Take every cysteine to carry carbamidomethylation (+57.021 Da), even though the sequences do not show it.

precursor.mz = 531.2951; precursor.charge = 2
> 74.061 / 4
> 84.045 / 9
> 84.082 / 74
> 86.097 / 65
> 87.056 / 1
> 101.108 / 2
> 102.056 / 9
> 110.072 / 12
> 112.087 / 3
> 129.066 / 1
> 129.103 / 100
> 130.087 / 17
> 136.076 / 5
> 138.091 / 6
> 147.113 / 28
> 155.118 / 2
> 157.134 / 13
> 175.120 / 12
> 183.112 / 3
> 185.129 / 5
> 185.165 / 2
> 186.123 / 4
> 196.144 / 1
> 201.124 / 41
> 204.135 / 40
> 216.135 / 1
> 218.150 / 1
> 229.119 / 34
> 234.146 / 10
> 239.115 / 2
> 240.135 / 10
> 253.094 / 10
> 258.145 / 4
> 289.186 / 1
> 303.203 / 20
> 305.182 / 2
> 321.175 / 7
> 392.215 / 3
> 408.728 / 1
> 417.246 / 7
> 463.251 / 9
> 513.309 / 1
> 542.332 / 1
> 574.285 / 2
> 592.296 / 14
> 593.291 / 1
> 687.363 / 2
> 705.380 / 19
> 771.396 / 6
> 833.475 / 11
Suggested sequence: VEKLEAASSK
ID confidence: very strong
Mods: none
Precursor error: -0.7 ppm
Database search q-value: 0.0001
Protein's organism: Arabidopsis thaliana
Precursor neutral mass: 1060.576 Da
Order taken from the database: V1-E2
Peaks accounted for:
* 129.103 = y1-H2O
* 84.082 = K-NH3 immonium
* 86.097 = L/I immonium
* 201.124 = a2
* 229.119 = b2
* 147.113 = y1
* 705.380 = y7
* 130.087 = y1-NH3
* 592.296 = y6
* 833.475 = y8
* 240.135 = internal EK-H2O
* 234.146 = y2
* 84.045 = E-H2O immonium
* 463.251 = y5
* 102.056 = E immonium
* 417.246 = y8++
* 321.175 = y3
* 258.145 = internal EK
* 392.215 = y4
* 574.285 = y6-H2O
* 687.363 = y7-H2O
* 101.108 = K immonium
* 216.135 = y2-H2O
* 408.728 = y8-NH3++

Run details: The sample is from Arabidopsis thaliana. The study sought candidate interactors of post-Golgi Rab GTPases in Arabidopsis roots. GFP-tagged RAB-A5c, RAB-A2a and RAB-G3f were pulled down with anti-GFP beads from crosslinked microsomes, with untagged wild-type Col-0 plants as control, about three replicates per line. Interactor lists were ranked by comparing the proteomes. Experimental condition: strain: Col-0; material: roots; treatment: naphthyl acetic acid; dose: 5 µM; time: 3 days after treatment (17 days growth); medium: 0.3x Murashige and Skoog, 1% sucrose, liquid; extract: anti-GFP co-immunoprecipitation of crosslinked microsomes. Protease for the digest: trypsin. Measured on Q Exactive.